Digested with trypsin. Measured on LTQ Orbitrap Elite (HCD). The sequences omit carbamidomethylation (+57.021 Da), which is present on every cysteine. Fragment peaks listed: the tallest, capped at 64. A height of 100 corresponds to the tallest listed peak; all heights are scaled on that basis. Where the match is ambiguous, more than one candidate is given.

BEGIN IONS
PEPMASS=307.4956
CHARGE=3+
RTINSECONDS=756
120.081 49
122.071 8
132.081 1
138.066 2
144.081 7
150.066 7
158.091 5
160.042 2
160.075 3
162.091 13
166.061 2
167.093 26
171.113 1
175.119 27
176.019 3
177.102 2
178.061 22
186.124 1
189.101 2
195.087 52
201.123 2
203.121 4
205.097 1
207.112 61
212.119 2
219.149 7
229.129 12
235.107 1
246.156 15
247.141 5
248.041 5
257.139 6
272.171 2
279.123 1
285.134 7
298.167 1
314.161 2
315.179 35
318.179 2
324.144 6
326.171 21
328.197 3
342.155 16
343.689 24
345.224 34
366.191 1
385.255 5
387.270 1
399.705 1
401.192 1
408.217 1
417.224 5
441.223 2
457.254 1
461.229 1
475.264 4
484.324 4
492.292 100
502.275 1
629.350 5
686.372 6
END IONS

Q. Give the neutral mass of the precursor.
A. Applying (m/z − 1.00728) × 3 yields 919.465 Da.

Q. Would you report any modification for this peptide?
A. Modifications to report: none.

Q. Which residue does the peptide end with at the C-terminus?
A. Arginine [R].

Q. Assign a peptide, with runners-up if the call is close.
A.
1) SFGHFVAR	0.99

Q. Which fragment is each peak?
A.
ion	m/z
immonium F	120.081
y1-NH3	158.091
int. GH-CO	167.093
int. VA	171.113
y1	175.119
int. FG-CO	177.102
int. GH	195.087
int. FG	205.097
a2	207.112
int. FV-CO	219.149
y2-NH3	229.129
b2	235.107
y2	246.156
int. FV	247.141
int. HF-CO	257.139
int. HF	285.134
y5 2+	315.179
int. FVA	318.179
y3-NH3	328.197
int. FGH	342.155
y6 2+	343.689
y3	345.224
y7 2+	417.224
int. GHFV	441.223
y4-NH3	475.264
y4	492.292
y5	629.350
y6	686.372

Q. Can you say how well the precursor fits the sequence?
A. We calculate m/z 307.4961, so the error is -1.6 ppm.

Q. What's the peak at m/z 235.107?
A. The ion b2 gives the peak at m/z 235.107; it corresponds to the first 2 residues (SF), charge 1+.